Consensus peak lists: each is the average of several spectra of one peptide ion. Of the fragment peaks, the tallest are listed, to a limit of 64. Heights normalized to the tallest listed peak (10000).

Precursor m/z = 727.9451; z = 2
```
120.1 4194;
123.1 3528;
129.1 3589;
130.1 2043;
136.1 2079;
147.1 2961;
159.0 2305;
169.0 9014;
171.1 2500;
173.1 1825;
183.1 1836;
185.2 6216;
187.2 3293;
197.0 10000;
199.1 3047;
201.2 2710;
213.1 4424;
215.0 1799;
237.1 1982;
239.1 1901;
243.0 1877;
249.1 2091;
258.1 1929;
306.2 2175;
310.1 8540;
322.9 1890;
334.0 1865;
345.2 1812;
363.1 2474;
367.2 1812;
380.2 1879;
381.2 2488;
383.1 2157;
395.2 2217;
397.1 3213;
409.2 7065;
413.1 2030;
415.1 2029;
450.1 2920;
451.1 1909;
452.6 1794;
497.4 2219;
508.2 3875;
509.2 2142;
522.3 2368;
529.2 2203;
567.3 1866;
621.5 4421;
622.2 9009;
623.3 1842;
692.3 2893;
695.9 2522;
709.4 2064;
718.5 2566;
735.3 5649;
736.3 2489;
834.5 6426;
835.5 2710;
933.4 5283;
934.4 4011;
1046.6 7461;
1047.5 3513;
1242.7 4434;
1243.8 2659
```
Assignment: VLPVLVVLATSSEK (confidence 99%)
PTMs: none
Elemental formula: C67H119N15O20
Theoretical neutral mass: 1453.8756 Da
What each peak is: y1-H2O at 129.1 | y1 at 147.1 | a2 at 185.2 | b2 at 213.1 | y2-H2O at 258.1 | b3 at 310.1 | y3-H2O at 345.2 | y3 at 363.1 | a4 at 381.2 | b4 at 409.2 | y4 at 450.1 | b5 at 522.3 | b6 at 621.5 | y6 at 622.2 | y6 13C at 623.3 | y7 at 735.3 | y7 13C at 736.3 | y8 at 834.5 | y8 13C at 835.5 | y9 at 933.4 | y9 13C at 934.4 | y10 at 1046.6 | y10 13C at 1047.5 | y12 at 1242.7 | y12 13C at 1243.8

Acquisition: Sample: Zea mays. Ion dissociation was performed by HCD. Fragment masses are of low resolution, good to about 0.5 m/z.